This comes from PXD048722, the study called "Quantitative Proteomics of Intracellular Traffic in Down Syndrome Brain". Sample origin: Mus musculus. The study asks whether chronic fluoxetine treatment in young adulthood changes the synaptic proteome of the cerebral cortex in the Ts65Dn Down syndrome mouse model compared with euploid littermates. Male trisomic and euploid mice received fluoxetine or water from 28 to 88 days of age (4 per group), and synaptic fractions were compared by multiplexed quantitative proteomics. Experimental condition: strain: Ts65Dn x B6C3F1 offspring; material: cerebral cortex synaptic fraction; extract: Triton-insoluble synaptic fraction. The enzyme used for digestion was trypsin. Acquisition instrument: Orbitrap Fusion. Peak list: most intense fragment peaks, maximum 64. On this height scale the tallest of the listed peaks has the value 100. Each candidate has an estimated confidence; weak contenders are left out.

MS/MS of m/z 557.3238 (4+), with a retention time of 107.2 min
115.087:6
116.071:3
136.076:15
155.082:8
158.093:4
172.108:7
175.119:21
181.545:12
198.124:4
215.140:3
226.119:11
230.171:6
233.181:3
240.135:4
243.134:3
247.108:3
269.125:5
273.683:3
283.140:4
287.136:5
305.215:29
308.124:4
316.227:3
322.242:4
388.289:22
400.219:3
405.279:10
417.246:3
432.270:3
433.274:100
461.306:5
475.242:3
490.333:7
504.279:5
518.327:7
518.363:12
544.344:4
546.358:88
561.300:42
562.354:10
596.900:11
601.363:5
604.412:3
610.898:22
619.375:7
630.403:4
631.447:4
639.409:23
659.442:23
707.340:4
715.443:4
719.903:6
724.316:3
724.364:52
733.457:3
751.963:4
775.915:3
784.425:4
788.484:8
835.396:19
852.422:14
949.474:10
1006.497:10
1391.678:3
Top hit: (tmtpro)-QLIEK(tmtpro)GPQYGSLER
Posterior probability: 0.99
Other contenders: none found
Chemical formula: C87[13C]14H166N22[15N]4O29
Calculated monoisotopic mass: 2225.2665 Da
Precursor error: -0.2 ppm
Matched intensity: 84%
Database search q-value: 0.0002
Protein match: Protein kinase C and casein kinase substrate in neurons protein 1 (Pacsin1, Q61644)
Species: Mus musculus
Observed mass: 2225.266 Da
Peak annotations: 175.119 is y1, 417.246 is y3, 504.279 is y4, 561.300 is y5, 724.364 is y6, 852.422 is y7, 949.474 is y8, 475.242 is y8++, 1006.497 is y9, 719.903 is y10++, 784.425 is y11++, 433.274 is b1, 546.358 is b2, 659.442 is b3, 788.484 is b4, 610.898 is b5++, 639.409 is b6++, 751.963 is b8++, 158.093 is y1-NH3, 287.136 is y2-NH3, 400.219 is y3-NH3, 707.340 is y6-NH3, 835.396 is y7-NH3, 775.915 is y11-NH3++, 630.403 is b6-H2O++, 405.279 is a1, 518.363 is a2, 631.447 is a3, 155.082 is int GP, 198.124 is int PQ-CO, 215.140 is int IE-CO, 226.119 is int PQ, 243.134 is int IE, 283.140 is int GPQ, 308.124 is int YGS, 490.333 is int K(tmtpro)G, 544.344 is int EK(tmtpro)-H2O, 562.354 is int EK(tmtpro), 601.363 is int EK(tmtpro)G-H2O, 619.375 is int EK(tmtpro)G, 715.443 is int K(tmtpro)GPQ, 136.076 is Imm-Y, 305.215 is tag ion